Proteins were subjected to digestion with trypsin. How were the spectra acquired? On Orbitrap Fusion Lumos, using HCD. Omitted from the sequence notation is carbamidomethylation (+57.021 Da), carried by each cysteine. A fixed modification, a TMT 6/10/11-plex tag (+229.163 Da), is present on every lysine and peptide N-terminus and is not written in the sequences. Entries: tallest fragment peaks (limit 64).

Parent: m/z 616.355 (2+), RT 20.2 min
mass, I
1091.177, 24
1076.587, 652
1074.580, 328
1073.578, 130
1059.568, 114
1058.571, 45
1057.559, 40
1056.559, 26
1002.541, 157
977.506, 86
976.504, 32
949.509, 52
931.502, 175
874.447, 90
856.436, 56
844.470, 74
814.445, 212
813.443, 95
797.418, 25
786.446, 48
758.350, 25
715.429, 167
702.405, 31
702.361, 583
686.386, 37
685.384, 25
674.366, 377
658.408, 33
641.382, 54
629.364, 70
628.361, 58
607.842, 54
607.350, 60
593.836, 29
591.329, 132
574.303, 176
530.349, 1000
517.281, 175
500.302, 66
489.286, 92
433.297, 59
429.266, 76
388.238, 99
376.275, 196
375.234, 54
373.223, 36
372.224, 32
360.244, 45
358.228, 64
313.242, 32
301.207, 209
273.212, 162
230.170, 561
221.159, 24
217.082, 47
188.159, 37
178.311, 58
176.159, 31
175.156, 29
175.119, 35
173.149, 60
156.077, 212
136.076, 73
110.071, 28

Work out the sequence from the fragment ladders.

Precursor record: m/z 616.355 | charge 2+ | neutral mass 1230.695 Da.

y series (read from the C-terminus; start 19.018, water plus a proton):
y1 376.275: +357.257 = K(+229.16)
y2 433.297: +57.022 = G
y3 530.349: +97.052 = P
y4 658.408: +128.059 = Q
y5 715.429: +57.021 = G
y6 844.470: +129.041 = E
y7 931.502: +87.032 = S
MH+ - last y ion: 300.20 = A with the terminal +229.16

With a proton (1.007) as the starting point, the b ladder from the N-terminus reads:
b1 301.207: +300.200 = A with the terminal +229.16
b2 388.238: +87.031 = S
b3 517.281: +129.043 = E
b4 574.303: +57.022 = G
b5 702.361: +128.058 = Q
b7 856.436: +154.075 = a mass that would fit G + P
From the final b ion to the full peptide (MH+, water subtracted): 357.26 = K(+229.16)

ASEGQPGK, calculated mass 1230.697 Da, is the peptide that was matched.

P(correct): 99%
Fragment assignments:
217.08,SE internal
230.17,whole tag
273.21,a1
301.21,b1
360.24,a2
376.28,y1
388.24,b2
433.30,y2
489.29,a3
517.28,b3
530.35,y3
574.30,b4
607.35,p-H2O++
607.84,p-NH3++
641.38,y4-NH3
658.41,y4
674.37,a5
702.36,b5
715.43,y5
844.47,y6
856.44,b7
931.50,y7